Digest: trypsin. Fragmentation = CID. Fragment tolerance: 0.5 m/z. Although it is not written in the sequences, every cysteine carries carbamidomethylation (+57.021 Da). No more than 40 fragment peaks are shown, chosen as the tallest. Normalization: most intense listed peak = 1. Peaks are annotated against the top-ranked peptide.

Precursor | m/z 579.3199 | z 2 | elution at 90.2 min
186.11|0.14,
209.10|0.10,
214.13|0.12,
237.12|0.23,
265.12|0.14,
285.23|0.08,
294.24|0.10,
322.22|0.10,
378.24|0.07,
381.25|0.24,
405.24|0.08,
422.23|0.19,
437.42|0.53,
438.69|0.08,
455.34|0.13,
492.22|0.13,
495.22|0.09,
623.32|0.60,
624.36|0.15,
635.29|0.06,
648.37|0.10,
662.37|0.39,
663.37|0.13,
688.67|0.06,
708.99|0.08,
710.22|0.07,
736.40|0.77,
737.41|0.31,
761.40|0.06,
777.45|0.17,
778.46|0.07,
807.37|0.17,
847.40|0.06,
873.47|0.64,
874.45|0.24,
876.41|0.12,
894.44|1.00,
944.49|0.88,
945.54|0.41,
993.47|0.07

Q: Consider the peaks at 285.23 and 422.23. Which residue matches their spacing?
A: The spacing of 137.00 matches histidine (H), whose residue mass is 137.06.

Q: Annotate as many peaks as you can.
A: 186.11 -> a2 | 214.13 -> b2 | 285.23 -> b3 | 294.24 -> y2 | 381.25 -> y3 | 405.24 -> b4-NH3 | 422.23 -> b4 | 437.42 -> y7²⁺ | 492.22 -> y4-H2O | 623.32 -> y5 | 624.36 -> y5 13C | 648.37 -> b6 | 736.40 -> y6 | 737.41 -> y6 13C | 777.45 -> b7 | 778.46 -> b7 13C | 847.40 -> b8-NH3 | 873.47 -> y7 | 874.45 -> y7 13C | 944.49 -> y8 | 945.54 -> y8 13C | 993.47 -> b9-H2O

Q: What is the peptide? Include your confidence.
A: NVAHILESFK - 0.99

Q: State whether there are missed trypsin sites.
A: No site was missed.

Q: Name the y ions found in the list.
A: y2, y3, y5, y6, y7 and y8.

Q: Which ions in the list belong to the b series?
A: b2, b3, b4, b6 and b7.